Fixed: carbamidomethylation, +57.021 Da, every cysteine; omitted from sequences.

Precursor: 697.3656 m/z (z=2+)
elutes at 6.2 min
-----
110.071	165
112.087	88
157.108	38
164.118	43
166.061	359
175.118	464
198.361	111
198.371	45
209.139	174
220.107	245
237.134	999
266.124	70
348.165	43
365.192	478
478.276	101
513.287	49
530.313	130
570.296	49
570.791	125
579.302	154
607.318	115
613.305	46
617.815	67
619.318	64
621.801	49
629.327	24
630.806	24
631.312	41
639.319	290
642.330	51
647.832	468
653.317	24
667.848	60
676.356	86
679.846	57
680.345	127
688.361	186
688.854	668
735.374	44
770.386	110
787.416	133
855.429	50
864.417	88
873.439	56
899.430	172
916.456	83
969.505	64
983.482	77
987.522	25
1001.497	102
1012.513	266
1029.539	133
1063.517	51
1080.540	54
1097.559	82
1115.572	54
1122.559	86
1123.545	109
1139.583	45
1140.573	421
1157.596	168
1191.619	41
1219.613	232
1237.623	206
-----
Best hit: VHQLEQEQARR (0.99)
PTMs: none
Calculated mass: 1392.7222 Da
Mass error: -4.0 ppm
Share of listed intensity explained: 74%
Backbone bonds with an ion: 9 of 10
Explained peaks:
* 237.134 = b2
* 688.854 = precursor-NH3^2+
* 365.192 = b3
* 647.832 = y10^2+
* 175.118 = y1
* 1140.573 = y9-NH3
* 639.319 = y10-NH3^2+
* 1012.513 = y8-NH3
* 1219.613 = b10
* 688.361 = precursor-H2O^2+
* 209.139 = a2
* 899.430 = y7-NH3
* 1157.596 = y9
* 110.071 = imm H
* 579.302 = y9^2+
* 1029.539 = y8
* 787.416 = y6
* 530.313 = y4
* 570.791 = y9-NH3^2+
* 607.318 = b5
* 770.386 = y6-NH3
* 478.276 = b4
* 112.087 = imm R-NH3
* 864.417 = b7
* 916.456 = y7
* 266.124 = int. HQ
* 1063.517 = b9
* 642.330 = y5-NH3
* 570.296 = y9-H2O^2+
* 513.287 = y4-NH3
* 1139.583 = y9-H2O
* 735.374 = b6
* 348.165 = b3-NH3
* 1191.619 = a10
* 157.108 = y1-H2O

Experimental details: The sample was taken from Homo sapiens. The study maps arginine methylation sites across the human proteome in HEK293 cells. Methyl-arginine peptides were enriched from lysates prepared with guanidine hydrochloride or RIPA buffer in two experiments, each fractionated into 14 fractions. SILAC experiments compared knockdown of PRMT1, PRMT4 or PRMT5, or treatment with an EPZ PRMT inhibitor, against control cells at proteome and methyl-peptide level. Experimental condition: strain: HEK293; material: cells; extract: total proteome; method: SILAC labelling; fraction: 12. enzyme=trypsin. Fragmentation type: HCD.